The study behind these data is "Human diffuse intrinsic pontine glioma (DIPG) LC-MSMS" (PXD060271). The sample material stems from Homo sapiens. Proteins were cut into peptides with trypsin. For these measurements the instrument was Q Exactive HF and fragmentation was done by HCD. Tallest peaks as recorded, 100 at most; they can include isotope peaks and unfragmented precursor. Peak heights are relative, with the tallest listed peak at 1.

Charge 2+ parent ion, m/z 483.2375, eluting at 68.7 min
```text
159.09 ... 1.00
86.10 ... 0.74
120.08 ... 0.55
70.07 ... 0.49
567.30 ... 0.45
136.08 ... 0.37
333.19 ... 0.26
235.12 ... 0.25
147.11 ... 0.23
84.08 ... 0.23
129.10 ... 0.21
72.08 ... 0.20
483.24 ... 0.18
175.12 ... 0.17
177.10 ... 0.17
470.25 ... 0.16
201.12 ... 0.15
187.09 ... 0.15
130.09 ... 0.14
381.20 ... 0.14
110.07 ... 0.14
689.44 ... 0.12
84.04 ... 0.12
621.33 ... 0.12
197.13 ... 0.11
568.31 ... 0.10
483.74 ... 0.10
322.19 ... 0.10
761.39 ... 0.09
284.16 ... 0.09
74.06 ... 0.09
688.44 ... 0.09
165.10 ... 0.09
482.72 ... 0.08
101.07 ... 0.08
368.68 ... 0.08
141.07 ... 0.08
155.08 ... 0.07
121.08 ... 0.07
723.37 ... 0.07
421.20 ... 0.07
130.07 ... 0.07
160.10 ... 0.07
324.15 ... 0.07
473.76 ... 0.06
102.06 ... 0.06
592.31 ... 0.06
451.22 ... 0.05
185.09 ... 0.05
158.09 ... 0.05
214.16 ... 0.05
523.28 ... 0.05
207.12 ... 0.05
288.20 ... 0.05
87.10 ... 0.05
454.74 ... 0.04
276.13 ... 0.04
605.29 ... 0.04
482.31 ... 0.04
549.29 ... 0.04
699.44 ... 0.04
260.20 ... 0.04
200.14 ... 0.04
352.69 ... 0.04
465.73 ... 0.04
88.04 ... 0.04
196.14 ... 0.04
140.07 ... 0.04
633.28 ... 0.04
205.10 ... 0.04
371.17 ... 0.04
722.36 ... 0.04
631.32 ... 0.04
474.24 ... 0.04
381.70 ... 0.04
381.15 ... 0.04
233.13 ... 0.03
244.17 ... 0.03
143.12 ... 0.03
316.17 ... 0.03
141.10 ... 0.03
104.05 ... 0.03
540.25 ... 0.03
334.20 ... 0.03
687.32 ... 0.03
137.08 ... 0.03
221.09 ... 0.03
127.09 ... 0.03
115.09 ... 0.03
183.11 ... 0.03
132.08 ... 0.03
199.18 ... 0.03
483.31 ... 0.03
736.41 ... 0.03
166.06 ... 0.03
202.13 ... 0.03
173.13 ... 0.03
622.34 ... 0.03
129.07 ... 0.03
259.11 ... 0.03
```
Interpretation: [-17.0265]-QTWPHWK
Match probability: 99%
PTMs: cyclisation to pyroglutamate on the N-terminus
Formula: C48H60N12O10
Theoretical neutral mass: 964.4555 Da
Mass error: +5.1 ppm
Matched intensity: 44%
Bond coverage: 4 of 6
Protein match: Unconventional myosin-Ib (MYO1B, O43795)
Location: 651-657
Order not shown by the fragments: Q1-W3
Peaks accounted for: imm. P (70.07); imm. T (74.06); a1 (84.04); imm. K-NH3 (84.08); imm. Q (101.07); imm. H (110.07); y1-H2O (129.10); y1-NH3 (130.09); y1 (147.11); imm. W (159.09); imm. W 13C (160.10); a2 (185.09); y4++ (284.16); y2-NH3 (316.17); y2 (333.19); y2 13C (334.20); y5-NH3++ (368.68); a3 (371.17); b3-H2O (381.15); internal WPH (421.20); y3 (470.25); parent++ (483.24); parent++ 13C (483.74); y4-H2O (549.29); y4 (567.30); y4 13C (568.31); a5 (605.29); b5 (633.28)